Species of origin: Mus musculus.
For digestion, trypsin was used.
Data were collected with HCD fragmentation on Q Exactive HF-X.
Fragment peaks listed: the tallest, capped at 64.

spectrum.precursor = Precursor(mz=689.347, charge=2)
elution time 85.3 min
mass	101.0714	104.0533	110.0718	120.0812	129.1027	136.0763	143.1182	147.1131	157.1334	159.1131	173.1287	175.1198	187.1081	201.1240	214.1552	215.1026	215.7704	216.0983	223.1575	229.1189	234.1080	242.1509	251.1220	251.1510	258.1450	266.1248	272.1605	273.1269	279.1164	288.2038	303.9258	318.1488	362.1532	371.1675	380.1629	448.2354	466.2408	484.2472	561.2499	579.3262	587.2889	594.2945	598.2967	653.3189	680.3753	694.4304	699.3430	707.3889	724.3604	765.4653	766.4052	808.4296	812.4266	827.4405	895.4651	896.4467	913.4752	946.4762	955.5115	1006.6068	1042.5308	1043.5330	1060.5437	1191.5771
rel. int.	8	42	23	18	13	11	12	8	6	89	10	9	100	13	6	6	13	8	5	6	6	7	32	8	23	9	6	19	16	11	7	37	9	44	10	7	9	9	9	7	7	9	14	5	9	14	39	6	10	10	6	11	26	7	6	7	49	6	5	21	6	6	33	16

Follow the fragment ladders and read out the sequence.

A neutral mass of 1376.679 Da follows from the precursor at m/z 689.347 with charge 2+.

y fragments, read from the C-terminus, starting with one water and one proton (19.018):
y2 234.1080: +215.0902 = a gap, perhaps N + T, or Q + S
y3 371.1675: +137.0595 = H
y4 484.2472: +113.0797 = L/I
y5 598.2967: +114.0495 = N
y6 699.3430: +101.0463 = T
y7 812.4266: +113.0836 = L/I
y8 913.4752: +101.0486 = T
y9 1060.5437: +147.0685 = F
y10 1191.5771: +131.0334 = M
Going from the last y ion to the whole peptide (MH+): 186.11 = a gap, perhaps S + V

b series from the N-terminal end, starting value H+ (1.007):
b2 187.1081: +186.1008 = a gap, perhaps S + V
b3 318.1488: +131.0407 = M

Reading, N- to C-terminus: [186.1008]MFTLTNLH[215.0902] (unresolved stretches are given as masses). I and L are not distinguished.

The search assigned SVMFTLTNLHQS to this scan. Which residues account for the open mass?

SV weighs 186.100, for the gap of 186.1008.
QS weighs 215.091, for the gap of 215.0902.
Calculated mass 1376.676 Da; observed 1376.679 Da.

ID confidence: 0.99
Interpreted peaks: y2 = 234.1080, y3 = 371.1675, y4 = 484.2472, y5 = 598.2967, y6 = 699.3430, y7 = 812.4266, y8 = 913.4752, y9 = 1060.5437, y10 = 1191.5771, b2 = 187.1081, b3 = 318.1488, y2-H2O = 216.0983, y4-H2O = 466.2408, y8-H2O = 895.4651, y8-NH3 = 896.4467, y8-H2O(2+) = 448.2354, y9-H2O = 1042.5308, y10-H2O(2+) = 587.2889, a2 = 159.1131, int(LH-CO) = 223.1575, int(MF-CO) = 251.1220, int(LH) = 251.1510, int(HQ) = 266.1248, int(MF) = 279.1164, int(MFT-H2O) = 362.1532, int(MFT) = 380.1629, imm Q = 101.0714, imm M = 104.0533, imm H = 110.0718, imm F = 120.0812, y9-H2O M+1 = 1043.5330